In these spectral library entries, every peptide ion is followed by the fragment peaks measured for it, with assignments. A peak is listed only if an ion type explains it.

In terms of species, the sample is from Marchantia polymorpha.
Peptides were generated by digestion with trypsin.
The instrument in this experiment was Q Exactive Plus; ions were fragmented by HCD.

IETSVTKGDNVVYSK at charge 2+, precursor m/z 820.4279
129.102 62 y1-18
130.086 21 y1-17
136.076 40 imm. Y
147.113 34 y1
215.139 43 a2
234.144 94 y2
243.134 56 b2
344.185 31 b3
397.206 100 y3
413.201 26 b4-18
431.213 22 b4
496.277 30 y4
572.794 28 b11(2+)
605.330 20 y11(2+)
613.326 23 b6-18
648.843 42 y12(2+)
699.366 72 y13(2+)
754.884 18 y14-18(2+)
763.887 42 y14(2+)
811.423 41 precursor-18(2+)
881.438 86 y8
1009.529 29 y9
1110.567 89 y10
1144.583 20 b11
1243.646 33 b12
1296.686 18 y12
1397.722 26 y13
P(correct): 99%

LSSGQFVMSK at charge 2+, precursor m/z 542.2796
101.071 20 imm. Q
104.053 8 imm. M
120.081 66 imm. F
129.102 44 y1-18
130.086 15 y1-17
147.113 32 y1
173.128 91 a2
183.113 26 b2-18
201.123 80 b2
216.134 10 y2-18
234.147 41 y2
255.109 8 int(SGQ-18)
270.143 14 b3-18
273.120 12 int(SGQ)
365.185 58 y3
420.187 17 int(SGQF)
433.213 25 y8-18(2+)
464.253 23 y4
611.322 32 y5
620.309 8 b6
796.400 35 y7
883.433 100 y8
919.433 21 b9-18
970.464 88 y9
P(correct): 99%

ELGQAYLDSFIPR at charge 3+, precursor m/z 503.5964
101.071 5 imm. Q
102.055 3 a1
120.081 52 imm. F
136.075 97 imm. Y
136.589 3 y2(2+)
158.091 4 y1-17
175.071 8 int(DS-28)
175.118 32 y1
183.148 8 int(IP-28)
186.087 32 int(GQ)
201.123 7 int(LD-28)
203.065 6 int(DS)
207.112 27 int(AY-28)
211.143 5 int(IP)
215.138 26 a2
225.123 16 b2-18
229.117 15 int(LD)
235.107 19 int(AY)
243.133 7 b2
249.159 10 int(YL-28)
255.145 27 y2-17
257.123 13 int(GQA)
272.170 80 y2
277.154 5 int(YL)
299.170 24 int(LGQ)
332.122 5 int(DSF-18)
348.193 4 int(AYL)
350.135 4 int(DSF)
370.205 6 int(LGQA)
385.254 55 y3
410.202 31 b4-18
428.210 6 b4
471.252 5 a5
481.239 47 b5-18
499.248 21 b5
532.322 48 y4
601.344 4 y5-18
619.354 81 y5
634.320 6 a6
644.301 11 b6-18
645.292 6 b6-17
662.313 13 b6
716.367 23 y6-18
734.380 100 y6
829.460 13 y7-18
847.466 24 y7
1081.558 4 y9
P(correct): 99%

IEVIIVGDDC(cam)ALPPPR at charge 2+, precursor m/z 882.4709
102.055 1 imm. E
175.118 4 y1
185.128 2 int(AL)
185.164 15 int(VI-28)
199.180 4 int(II-28)
201.123 3 int(EV-28)
213.159 22 int(VI)
215.139 8 a2
227.175 7 int(II)
229.118 3 int(EV)
243.133 50 b2
272.169 4 y2
314.206 1 a3
324.190 2 b3-18
326.243 9 int(VII)
342.202 68 b3
369.223 11 y3
425.310 2 int(VIIV)
427.290 10 a4
437.274 2 b4-18
449.250 6 y4-17
455.285 41 b4
466.276 100 y4
540.375 3 a5
568.370 14 b5
579.359 4 y5
650.402 3 y6
667.437 4 b6
810.427 7 y7
925.453 9 y8
1040.479 8 y9
1097.502 61 y10
1185.568 2 b11
1186.571 2 b11 iso1
1196.570 44 y11
1309.654 28 y12
1422.741 10 y13
P(correct): 99%

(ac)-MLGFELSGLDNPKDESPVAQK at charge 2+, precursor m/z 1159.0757
101.071 6 imm. Q
120.081 10 imm. F
129.102 15 y1-18
130.086 11 y1-17
147.113 18 y1
171.113 9 int(LG)
200.103 6 int(AQ)
205.098 8 int(GF)
212.102 4 int(NP)
257.161 11 y2-18
258.144 22 y2-17
268.165 7 int(PVA)
275.171 27 y2
277.118 14 int(FE)
287.141 25 b2
318.183 6 int(LGF)
334.141 19 int(GFE)
344.163 100 b3
346.207 44 y3
447.224 40 int(LGFE)
463.239 7 a4
491.230 74 b4
542.331 49 y5
606.814 6 y11(2+)
620.274 68 b5
629.363 18 y6
733.357 41 b6
749.378 18 y14(2+)
758.405 16 y7
792.894 20 y15(2+)
820.394 13 b7
849.435 25 y16(2+)
859.405 13 b8-18
873.431 20 y8
913.956 8 y17(2+)
914.452 10 y17(2+) iso1
987.493 14 y18(2+)
990.501 6 b9
1007.480 5 y19-17(2+)
1016.004 17 y19(2+)
1072.546 30 y20(2+)
1080.563 7 y10-18
1098.576 47 y10
1150.077 28 precursor-18(2+)
1212.619 32 y11
1310.614 9 y12-17
1327.646 23 y12
1497.744 30 y14
1559.740 8 b14
1567.755 9 y15-17
1584.778 43 y15
1688.782 13 b15
1775.820 15 b16
1826.928 7 y17
P(correct): 99%